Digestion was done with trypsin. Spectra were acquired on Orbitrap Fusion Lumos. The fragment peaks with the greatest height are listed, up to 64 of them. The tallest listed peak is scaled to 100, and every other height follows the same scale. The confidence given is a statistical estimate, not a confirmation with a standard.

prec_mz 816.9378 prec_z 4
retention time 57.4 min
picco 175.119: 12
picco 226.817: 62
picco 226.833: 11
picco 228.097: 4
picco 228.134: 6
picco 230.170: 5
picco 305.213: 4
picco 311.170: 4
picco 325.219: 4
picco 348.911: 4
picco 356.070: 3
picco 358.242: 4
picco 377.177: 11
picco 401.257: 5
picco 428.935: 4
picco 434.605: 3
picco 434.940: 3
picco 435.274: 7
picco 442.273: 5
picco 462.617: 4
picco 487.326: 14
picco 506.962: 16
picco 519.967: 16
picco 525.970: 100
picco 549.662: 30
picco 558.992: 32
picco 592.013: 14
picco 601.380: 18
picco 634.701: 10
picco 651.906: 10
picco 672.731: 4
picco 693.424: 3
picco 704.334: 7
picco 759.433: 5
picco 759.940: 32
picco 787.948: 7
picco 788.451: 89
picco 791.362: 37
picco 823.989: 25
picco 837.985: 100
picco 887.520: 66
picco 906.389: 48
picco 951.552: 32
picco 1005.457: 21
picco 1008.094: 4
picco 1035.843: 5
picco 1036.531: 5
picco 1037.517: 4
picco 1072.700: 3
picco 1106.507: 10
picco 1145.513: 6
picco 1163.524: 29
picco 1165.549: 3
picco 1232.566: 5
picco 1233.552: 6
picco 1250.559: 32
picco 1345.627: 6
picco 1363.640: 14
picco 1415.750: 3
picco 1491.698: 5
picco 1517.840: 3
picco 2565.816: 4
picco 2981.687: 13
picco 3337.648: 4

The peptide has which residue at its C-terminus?
R (arginine).

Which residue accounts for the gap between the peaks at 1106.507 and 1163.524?
The gap equals 57.017 and corresponds to glycine (G), which has a residue mass of 57.021.

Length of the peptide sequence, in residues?
25 residues in total.

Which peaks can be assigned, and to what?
{"y1 +R": 175.119, "y3 +SD": 377.177, "y6 +QAQ": 704.334, "y7 +S": 791.362, "y8 +D": 906.389, "y9 +V": 1005.457, "y10 +T": 1106.507, "y11 +G": 1163.524, "y12 +S": 1250.559, "y13 +L": 1363.640, "y14 +Q": 1491.698, "b1 +(tmtpro)-H": 442.273, "b3^2 +VK(tmtpro)": 487.326, "b3^3": 325.219, "b4 +V": 1072.700, "b4^3": 358.242, "b5^2 +E": 601.380, "b5^3": 401.257, "b6^2 +T": 651.906, "b6^3": 434.940, "b8^2 +TD": 759.940, "b8^3": 506.962, "b9^2 +G": 788.451, "b9^3": 525.970, "b10^2 +V": 837.985, "b10^3": 558.992, "b11^2 +V": 887.520, "b11^3": 592.013, "b12^2 +Q": 951.552, "b12^3": 634.701, "b13^2 +L": 1008.094, "y11-H2O": 1145.513, "y13-H2O": 1345.627, "b7-H2O^2": 693.424, "internal VQ": 228.134, "intact tag": 305.213}

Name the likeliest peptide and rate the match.
(tmtpro)-HVK(tmtpro)VETTDGVVQLSGTVDSQAQSDR
Posterior probability: 99%
Next best: nothing close